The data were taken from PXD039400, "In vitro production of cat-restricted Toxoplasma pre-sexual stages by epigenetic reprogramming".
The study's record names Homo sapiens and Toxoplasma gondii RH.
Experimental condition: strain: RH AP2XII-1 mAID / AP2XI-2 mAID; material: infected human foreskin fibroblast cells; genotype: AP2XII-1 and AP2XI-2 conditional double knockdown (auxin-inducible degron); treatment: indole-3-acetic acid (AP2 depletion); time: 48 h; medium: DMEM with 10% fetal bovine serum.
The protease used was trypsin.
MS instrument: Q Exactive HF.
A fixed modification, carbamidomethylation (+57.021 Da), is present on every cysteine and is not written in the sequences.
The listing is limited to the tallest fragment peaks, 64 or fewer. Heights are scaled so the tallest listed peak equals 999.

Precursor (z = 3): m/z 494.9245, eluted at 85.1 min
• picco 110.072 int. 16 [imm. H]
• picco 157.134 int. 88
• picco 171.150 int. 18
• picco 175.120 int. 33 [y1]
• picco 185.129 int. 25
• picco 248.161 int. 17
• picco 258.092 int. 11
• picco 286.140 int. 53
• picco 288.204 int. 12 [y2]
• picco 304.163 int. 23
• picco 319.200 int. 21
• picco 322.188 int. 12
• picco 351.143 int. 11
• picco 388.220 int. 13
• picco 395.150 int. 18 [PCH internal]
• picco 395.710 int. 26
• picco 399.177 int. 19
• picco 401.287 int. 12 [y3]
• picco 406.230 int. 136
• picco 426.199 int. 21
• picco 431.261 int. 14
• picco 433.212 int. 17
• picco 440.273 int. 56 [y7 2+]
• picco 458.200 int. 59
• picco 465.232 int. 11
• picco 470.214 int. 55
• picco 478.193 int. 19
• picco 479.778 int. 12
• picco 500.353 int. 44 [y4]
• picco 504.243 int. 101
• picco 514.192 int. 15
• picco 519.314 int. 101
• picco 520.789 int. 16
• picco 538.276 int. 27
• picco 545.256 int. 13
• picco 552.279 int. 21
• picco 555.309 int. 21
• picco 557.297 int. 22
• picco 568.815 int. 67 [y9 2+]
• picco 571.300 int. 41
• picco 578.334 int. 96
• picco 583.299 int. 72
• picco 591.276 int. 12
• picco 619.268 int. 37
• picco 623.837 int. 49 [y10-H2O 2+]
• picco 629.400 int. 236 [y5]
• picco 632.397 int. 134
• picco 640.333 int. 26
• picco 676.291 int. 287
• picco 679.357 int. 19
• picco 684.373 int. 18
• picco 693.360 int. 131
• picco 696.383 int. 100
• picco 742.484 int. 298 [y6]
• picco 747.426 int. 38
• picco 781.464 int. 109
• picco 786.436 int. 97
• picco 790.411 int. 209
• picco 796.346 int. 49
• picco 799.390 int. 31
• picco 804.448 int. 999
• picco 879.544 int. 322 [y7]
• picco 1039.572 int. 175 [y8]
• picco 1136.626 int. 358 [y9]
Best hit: MSQPCHIEVILR
P(correct): 0.99
Competing matches: -
Mods: only the fixed ones | Molecular formula: C63H107N19O18S2 | Calculated mass: 1481.7483 Da | Precursor mass error: +2.3 ppm | Matched intensity: 32% | Protein: 60S ribosomal protein L17, putative (BN1205_105210, B9Q363) | Protein positions: 146-157 | Species: Toxoplasma gondii | Neutral mass: 1481.752 Da | Cleavage: one end was not made by the enzyme | Order not shown by the fragments: M1-Q3